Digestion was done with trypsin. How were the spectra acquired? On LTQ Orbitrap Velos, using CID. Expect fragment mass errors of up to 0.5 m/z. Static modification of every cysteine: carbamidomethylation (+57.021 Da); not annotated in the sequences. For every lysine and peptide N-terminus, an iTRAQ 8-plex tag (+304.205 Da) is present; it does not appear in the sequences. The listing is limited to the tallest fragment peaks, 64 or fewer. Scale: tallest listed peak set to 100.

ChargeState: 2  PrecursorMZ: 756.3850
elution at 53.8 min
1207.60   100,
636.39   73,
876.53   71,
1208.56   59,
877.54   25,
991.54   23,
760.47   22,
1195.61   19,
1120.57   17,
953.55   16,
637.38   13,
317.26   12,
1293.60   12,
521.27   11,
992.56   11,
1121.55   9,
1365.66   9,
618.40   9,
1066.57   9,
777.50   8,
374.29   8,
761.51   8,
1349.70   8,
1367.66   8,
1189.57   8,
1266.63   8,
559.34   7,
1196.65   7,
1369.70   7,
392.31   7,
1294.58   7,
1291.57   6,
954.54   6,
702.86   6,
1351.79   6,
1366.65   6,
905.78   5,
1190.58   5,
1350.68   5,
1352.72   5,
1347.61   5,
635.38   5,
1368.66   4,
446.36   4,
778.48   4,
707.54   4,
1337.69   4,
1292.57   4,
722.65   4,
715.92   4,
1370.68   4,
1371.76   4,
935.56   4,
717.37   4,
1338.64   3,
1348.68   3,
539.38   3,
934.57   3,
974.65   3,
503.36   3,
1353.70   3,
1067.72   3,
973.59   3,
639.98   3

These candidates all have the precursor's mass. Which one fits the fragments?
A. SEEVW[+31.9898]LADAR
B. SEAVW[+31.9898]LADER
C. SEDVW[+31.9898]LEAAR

C, i.e. SEDVW[+31.9898]LEAAR. For the b and y ions, the match counts are 6 for A, 6 for B and 15 for C.

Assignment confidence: 90%
Annotated peaks:
y(3)	317.26
b(1)	392.31
y(4)	446.36
b(2)-H2O	503.36
b(2)	521.27
y(5)	559.34
b(3)-H2O	618.40
b(3)	636.39
b(3) 13C	637.38
a(4)	707.54
b(4)-H2O	717.37
y(6)-NH3	760.47
y(6)-NH3 13C	761.51
y(6)	777.50
y(6) 13C	778.48
y(7)	876.53
y(7) 13C	877.54
b(5)-H2O	935.56
b(5)	953.55
b(5) 13C	954.54
y(8)-H2O	973.59
y(8)	991.54
y(8) 13C	992.56
b(6)	1066.57
b(6) 13C	1067.72
y(9)	1120.57
y(9) 13C	1121.55
b(7)	1195.61
b(7) 13C	1196.65
b(8)	1266.63
b(9)	1337.69
b(9) 13C	1338.64